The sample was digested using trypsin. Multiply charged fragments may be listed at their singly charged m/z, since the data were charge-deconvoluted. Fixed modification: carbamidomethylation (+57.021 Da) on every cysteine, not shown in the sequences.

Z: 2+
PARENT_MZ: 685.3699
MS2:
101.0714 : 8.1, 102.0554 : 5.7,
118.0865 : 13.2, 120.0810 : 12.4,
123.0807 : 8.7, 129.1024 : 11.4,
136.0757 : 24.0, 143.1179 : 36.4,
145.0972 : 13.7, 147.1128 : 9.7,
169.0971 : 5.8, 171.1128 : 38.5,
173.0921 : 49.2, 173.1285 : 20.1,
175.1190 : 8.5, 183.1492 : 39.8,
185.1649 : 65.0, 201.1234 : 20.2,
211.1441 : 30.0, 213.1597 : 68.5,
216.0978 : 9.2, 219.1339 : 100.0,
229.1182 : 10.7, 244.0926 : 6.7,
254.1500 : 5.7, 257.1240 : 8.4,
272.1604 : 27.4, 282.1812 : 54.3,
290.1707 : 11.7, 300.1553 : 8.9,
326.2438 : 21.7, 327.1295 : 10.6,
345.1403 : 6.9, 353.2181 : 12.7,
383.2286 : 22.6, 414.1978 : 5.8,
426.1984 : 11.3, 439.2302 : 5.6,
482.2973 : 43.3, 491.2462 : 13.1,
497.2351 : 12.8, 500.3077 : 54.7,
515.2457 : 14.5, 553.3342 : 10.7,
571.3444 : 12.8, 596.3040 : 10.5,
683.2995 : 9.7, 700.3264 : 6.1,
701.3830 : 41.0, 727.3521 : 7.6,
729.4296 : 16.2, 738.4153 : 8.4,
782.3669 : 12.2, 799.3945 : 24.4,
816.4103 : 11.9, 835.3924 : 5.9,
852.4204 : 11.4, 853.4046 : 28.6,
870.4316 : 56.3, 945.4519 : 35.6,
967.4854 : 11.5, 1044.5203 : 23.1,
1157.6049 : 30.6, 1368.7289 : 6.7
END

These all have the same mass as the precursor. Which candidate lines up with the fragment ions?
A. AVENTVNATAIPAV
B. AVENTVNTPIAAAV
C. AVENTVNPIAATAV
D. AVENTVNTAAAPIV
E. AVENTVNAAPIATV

Candidate E: AVENTVNAAPIATV. The counts of b and y ions that match are 7 for A, 5 for B, 6 for C, 5 for D and 12 for E.

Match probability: 99%
Annotated peaks: 102.0554 (imm E) | 118.0865 (y1) | 143.1179 (a2) | 145.0972 (internal AT-CO) | 169.0971 (internal AP) | 171.1128 (b2) | 173.0921 (internal AT) | 183.1492 (internal PI-CO) | 201.1234 (y2-H2O) | 211.1441 (internal PI) | 216.0978 (internal NT) | 219.1339 (y2) | 229.1182 (internal VE) | 244.0926 (internal EN) | 257.1240 (internal NAA) | 272.1604 (a3) | 282.1812 (internal API) | 290.1707 (y3) | 300.1553 (b3) | 327.1295 (internal ENT-H2O) | 345.1403 (internal ENT) | 353.2181 (internal AAPI) | 383.2286 (internal PIAT) | 414.1978 (b4) | 482.2973 (y5-H2O) | 497.2351 (b5-H2O) | 500.3077 (y5) | 515.2457 (b5) | 553.3342 (y6-H2O) | 571.3444 (y6) | 596.3040 (b6-H2O) | 738.4153 (y8-H2O) | 782.3669 (b8-NH3) | 799.3945 (b8) | 852.4204 (b9-H2O) | 853.4046 (b9-NH3) | 870.4316 (b9) | 967.4854 (b10)